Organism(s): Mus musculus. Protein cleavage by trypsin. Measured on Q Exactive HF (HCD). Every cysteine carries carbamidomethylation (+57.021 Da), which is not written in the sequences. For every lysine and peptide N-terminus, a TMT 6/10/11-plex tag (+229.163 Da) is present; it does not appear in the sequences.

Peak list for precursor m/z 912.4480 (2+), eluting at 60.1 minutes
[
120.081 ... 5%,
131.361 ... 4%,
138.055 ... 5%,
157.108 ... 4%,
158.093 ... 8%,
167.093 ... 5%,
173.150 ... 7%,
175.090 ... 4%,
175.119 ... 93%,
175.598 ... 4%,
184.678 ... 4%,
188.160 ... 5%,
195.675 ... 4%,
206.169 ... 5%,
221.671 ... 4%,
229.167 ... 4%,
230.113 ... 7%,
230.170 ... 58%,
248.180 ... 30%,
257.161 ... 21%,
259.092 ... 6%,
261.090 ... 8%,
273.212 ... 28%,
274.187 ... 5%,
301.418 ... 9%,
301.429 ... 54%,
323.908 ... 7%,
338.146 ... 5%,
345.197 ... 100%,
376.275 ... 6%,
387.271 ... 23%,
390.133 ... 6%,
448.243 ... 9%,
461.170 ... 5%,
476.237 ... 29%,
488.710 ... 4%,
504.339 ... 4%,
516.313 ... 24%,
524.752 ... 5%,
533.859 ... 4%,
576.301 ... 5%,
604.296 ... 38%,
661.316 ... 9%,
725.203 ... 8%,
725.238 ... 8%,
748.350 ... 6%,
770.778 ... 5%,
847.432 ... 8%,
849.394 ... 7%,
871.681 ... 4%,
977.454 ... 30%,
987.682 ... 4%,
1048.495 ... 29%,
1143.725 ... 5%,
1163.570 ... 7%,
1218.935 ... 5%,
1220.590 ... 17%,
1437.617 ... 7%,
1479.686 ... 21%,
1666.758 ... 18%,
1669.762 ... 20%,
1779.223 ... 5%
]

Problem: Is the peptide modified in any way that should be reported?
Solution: No modification to report.

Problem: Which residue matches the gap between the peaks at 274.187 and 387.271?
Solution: Observed 113.084, residue mass 113.084, matched to leucine or isoleucine (L/I).

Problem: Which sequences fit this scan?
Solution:
* DMQGSTQAMEEIVR (0.99)

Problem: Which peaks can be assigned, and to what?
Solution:
157.108  y(1)-H2O+
158.093  y(1)-NH3+
175.119  y(1)+
230.113  int TQ
230.170  intact tag
257.161  y(2)-NH3+
259.092  int EE
261.090  int ME
274.187  y(2)+
345.197  b(1)+
387.271  y(3)+
390.133  int MEE
448.243  a(2)+
461.170  int AMEE
476.237  b(2)+
516.313  y(4)+
576.301  a(3)+
604.296  b(3)+
661.316  b(4)+
748.350  b(5)+
847.432  y(7)+
849.394  b(6)+
977.454  b(7)+
1048.495  b(8)+
1163.570  y(10)+
1220.590  y(11)+
1437.617  b(11)+
1479.686  y(13)+

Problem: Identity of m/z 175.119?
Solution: The peak at m/z 175.119 belongs to y(1)+, i.e. the last residue (R), charge 1+.

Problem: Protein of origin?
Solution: Dystonin (Dst, Q91ZU6), residues 3618 to 3631.